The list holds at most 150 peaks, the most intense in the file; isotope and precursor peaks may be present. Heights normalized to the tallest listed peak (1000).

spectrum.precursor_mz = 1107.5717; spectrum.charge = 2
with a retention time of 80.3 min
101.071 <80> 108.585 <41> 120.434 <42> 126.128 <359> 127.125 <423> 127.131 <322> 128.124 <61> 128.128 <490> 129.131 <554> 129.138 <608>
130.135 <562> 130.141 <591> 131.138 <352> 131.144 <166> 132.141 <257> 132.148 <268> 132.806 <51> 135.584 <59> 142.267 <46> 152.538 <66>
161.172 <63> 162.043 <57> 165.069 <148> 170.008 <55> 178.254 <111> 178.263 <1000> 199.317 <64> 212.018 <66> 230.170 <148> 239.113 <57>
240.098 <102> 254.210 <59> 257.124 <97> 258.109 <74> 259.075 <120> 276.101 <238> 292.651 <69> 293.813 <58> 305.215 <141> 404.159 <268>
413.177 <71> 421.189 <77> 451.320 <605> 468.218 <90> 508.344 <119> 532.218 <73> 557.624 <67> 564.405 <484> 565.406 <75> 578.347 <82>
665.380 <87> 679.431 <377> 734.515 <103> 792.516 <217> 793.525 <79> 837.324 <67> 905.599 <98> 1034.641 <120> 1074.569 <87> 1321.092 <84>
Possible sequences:
  M(ox)QQQLDEYQELLDIK(tmtpro) (99%)
Molecular formula: C90[13C]7H157N21[15N]2O33S; Backbone bonds with an ion: 9 of 14; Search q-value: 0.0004; Protein: Prelamin-A/C (Lmna, P48678); Taxon: Mus musculus; Neutral mass: 2213.129 Da; Residues whose order the peaks leave open: M1-Q2, L5-Q9
Fragment annotation: {"451.320": "y1", "564.405": "y2", "679.431": "y3", "792.516": "y4", "905.599": "y5", "1034.641": "y6", "276.101": "b2", "404.159": "b3", "532.218": "b4", "259.075": "b2-NH3", "468.218": "b4-CH4SO", "240.098": "int QE-H2O", "257.124": "int QQ", "258.109": "int QE", "101.071": "immonium Q", "305.215": "tag ion", "126.128": "reporter", "127.125": "reporter", "127.131": "reporter", "128.124": "reporter", "128.128": "reporter", "129.131": "reporter", "129.138": "reporter", "130.135": "reporter", "130.141": "reporter", "131.138": "reporter", "131.144": "reporter", "132.141": "reporter", "132.148": "reporter", "565.406": "y2 iso1", "793.525": "y4 iso1"}

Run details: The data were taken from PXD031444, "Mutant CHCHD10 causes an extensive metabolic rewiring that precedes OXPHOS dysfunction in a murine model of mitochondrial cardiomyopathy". The sample analysed here came from Mus musculus. The sample: material: heart. Proteolysis was carried out with trypsin. Tandem mass spectra were obtained on Orbitrap Fusion Lumos by means of HCD fragmentation.